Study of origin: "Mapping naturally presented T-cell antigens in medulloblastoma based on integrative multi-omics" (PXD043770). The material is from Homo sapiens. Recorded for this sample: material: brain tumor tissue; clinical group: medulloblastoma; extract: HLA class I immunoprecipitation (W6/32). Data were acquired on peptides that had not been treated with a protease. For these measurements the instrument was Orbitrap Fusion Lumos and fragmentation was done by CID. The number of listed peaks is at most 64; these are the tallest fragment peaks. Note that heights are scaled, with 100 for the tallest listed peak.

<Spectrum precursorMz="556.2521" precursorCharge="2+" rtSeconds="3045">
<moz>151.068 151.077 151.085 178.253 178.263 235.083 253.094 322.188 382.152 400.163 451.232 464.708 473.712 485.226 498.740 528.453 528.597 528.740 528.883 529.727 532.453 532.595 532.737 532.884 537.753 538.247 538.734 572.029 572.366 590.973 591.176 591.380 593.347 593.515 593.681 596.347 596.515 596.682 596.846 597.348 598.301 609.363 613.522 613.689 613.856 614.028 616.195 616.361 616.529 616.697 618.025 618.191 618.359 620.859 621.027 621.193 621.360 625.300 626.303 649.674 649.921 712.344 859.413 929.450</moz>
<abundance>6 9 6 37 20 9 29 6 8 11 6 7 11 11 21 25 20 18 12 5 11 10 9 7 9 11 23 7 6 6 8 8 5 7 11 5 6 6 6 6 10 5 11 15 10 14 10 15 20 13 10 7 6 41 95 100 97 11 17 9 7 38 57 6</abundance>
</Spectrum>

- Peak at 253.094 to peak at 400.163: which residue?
  Here the gap is 147.069, a match for phenylalanine (F) with its residue mass of 147.068.

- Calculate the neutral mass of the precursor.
  The calculation (m/z − 1.00728) × 2 returns 1110.490 Da.

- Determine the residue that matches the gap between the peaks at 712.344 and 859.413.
  Peak-to-peak difference 147.069; matches phenylalanine (F), residue mass 147.068.

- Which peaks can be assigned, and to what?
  {"y2": 322.188, "y3": 451.232, "y4": 598.301, "y5": 712.344, "y6": 859.413, "y7++": 498.740, "b2": 253.094, "b3": 400.163, "b7++": 473.712, "b2-H2O": 235.083, "b3-H2O": 382.152, "b7-H2O++": 464.708}

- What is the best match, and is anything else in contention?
  DHFNFERF (prob. 0.99)

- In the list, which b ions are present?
  b2, b3 and b7.

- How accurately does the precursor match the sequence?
  The m/z calculates to 556.2514, so the error is +1.2 ppm.